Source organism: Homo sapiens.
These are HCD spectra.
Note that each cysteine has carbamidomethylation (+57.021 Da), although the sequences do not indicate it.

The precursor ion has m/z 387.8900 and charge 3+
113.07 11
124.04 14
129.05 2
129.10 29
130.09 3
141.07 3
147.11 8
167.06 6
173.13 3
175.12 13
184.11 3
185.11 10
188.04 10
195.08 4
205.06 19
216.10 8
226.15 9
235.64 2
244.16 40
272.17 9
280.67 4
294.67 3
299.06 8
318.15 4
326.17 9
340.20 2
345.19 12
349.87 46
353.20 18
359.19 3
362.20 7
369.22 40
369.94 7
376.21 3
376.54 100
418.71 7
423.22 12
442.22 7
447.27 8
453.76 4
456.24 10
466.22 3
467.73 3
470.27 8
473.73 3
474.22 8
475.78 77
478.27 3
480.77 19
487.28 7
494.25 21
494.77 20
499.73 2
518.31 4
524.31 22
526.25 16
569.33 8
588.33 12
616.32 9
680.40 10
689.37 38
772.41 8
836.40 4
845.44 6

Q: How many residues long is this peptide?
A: 11 amino acid residues.

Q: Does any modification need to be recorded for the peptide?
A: No reportable modification.

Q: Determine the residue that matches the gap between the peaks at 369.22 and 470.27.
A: A gap of 101.05 fits threonine (T), residue mass 101.05.

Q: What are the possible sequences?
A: {"NPGGRPITPPR": 0.90}

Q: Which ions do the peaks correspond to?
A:
y(9)(2+) 475.78
y(10)(3+) 349.87
y(3) 369.22
y(10)(2+) 524.31
y(1) 175.12
y(3)(2+) 185.11
y(6) 680.40
y(2) 272.17
y(8)(2+) 447.27
y(4) 470.27
b(2)-NH3 195.08
a(2) 184.11
y(4)(2+) 235.64